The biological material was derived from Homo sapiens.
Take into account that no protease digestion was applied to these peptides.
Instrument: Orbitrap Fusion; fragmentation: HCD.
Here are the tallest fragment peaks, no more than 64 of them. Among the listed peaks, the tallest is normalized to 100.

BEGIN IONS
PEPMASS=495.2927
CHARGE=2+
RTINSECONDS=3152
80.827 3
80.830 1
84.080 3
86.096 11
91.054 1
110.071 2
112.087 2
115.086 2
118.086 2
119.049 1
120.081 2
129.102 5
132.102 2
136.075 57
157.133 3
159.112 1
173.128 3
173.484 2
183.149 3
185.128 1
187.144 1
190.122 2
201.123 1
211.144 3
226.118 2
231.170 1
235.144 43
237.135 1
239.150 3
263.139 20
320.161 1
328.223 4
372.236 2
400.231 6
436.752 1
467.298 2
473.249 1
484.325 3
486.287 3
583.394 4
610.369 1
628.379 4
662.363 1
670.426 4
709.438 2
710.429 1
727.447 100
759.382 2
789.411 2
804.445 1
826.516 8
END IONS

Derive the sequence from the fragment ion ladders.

Charge 2+ and m/z 495.2927 put the neutral mass of the precursor at 988.571 Da.

y ions, from the C-terminus, starting at water plus a proton (19.018):
y1 118.086: +99.068 = V
y2 231.170: +113.084 = L/I
y3 328.223: +97.053 = P
y4 484.325: +156.102 = R
y5 583.394: +99.069 = V
y6 670.426: +87.032 = S
y7 727.447: +57.021 = G
y8 826.516: +99.069 = V
Mass difference, last y ion to MH+: 163.06 = Y

The b series goes from the N-terminus, and its starting value is a proton (1.007):
b2 263.139: +262.132 = a gap, perhaps V + Y
b3 320.161: +57.022 = G
b ion 662.363: +342.202 = a gap of unknown composition
Taking water and the last b ion from MH+ leaves 309.20 = a gap of unknown composition

For the matched peptide, YVGSVRPLV, the calculated mass is 988.571 Da. The ladders do not distinguish L from I.

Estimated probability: 99%
Fragment annotation:
y1: 118.086
y2: 231.170
y3: 328.223
y4: 484.325
y5: 583.394
y6: 670.426
y7: 727.447
y8: 826.516
b2: 263.139
b3: 320.161
b6: 662.363
b8(2+): 436.752
y4-NH3: 467.298
y7-H2O: 709.438
a2: 235.144
precursor-H2O(2+): 486.287
internal-PL-CO: 183.149
internal-PL: 211.144
internal-GSVR: 400.231
imm L/I: 86.096
imm R-NH3: 112.087
imm Y: 136.075